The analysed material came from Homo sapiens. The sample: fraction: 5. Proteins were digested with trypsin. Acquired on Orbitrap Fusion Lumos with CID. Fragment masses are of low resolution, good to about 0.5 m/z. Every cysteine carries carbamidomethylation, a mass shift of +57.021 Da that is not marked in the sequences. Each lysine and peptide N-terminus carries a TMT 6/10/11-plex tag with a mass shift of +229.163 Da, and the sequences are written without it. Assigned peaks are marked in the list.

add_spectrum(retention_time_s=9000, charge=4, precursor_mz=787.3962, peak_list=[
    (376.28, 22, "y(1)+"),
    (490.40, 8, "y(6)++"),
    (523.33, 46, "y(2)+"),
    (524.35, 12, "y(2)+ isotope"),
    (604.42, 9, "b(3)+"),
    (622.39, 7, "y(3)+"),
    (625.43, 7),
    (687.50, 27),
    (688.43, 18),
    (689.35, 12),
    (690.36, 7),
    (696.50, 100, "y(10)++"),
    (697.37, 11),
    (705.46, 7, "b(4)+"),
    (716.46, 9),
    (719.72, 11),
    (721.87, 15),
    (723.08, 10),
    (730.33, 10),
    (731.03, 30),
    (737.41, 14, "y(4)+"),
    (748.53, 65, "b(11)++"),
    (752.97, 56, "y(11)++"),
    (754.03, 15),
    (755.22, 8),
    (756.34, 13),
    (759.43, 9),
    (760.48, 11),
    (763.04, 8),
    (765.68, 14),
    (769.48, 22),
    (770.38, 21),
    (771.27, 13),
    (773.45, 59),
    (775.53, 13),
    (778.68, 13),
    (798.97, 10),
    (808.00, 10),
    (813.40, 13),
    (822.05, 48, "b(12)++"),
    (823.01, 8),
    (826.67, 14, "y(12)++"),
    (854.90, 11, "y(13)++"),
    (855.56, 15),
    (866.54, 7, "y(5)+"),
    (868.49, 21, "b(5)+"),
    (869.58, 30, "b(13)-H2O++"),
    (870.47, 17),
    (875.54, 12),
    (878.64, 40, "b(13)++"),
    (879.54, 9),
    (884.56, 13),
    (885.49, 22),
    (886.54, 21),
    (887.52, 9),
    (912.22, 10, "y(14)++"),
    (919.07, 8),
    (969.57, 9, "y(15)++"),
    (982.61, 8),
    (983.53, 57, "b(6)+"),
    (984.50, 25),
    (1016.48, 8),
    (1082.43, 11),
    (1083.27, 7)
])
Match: VFQTYDPEDNGFIPDSLLEDVM(ox)K
ID confidence: very high, 99%
Runners-up: none
Chemical formula: C136[13C]8H218N28[15N]2O46S | Theoretical neutral mass: 3145.5571 Da | Intensity explained: 49% | Bonds covered: 16 of 22 | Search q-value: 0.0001 | Organism: Homo sapiens | Precursor neutral mass: 3145.556 Da